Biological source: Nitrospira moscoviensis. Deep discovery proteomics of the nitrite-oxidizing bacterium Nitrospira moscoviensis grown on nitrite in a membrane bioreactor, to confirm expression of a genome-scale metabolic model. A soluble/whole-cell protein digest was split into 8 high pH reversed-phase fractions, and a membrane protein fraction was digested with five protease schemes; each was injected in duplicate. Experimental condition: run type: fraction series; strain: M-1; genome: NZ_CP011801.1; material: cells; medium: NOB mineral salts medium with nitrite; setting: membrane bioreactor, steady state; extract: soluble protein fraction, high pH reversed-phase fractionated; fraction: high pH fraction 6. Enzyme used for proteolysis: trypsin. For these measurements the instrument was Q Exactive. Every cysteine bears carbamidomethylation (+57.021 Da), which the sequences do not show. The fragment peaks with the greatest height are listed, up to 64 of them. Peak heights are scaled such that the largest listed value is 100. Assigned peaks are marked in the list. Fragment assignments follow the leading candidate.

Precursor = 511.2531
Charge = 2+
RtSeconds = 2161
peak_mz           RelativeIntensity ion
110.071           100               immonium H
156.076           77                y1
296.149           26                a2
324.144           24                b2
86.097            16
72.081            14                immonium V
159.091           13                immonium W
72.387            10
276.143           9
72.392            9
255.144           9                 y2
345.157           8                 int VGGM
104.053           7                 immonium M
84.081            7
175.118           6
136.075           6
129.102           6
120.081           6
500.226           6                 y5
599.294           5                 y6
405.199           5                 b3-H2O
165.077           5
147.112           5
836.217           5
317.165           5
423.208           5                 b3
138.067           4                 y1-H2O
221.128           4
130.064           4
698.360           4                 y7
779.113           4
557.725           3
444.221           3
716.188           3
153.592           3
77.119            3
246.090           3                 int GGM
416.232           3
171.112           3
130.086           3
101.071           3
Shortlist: {"HWVVGGMVH": 0.99}
PTMs: none
Formula: C47H68N14O10S
Calculated monoisotopic mass: 1020.4964 Da
Error: -4.6 ppm
Intensity explained: 70%
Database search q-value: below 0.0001
Protein match: Methyltransferase domain-containing protein (NITMOv2_1081, A0A0K2GAA0)
Location: 211-219
Species: Nitrospira moscoviensis
Neutral mass: 1020.492 Da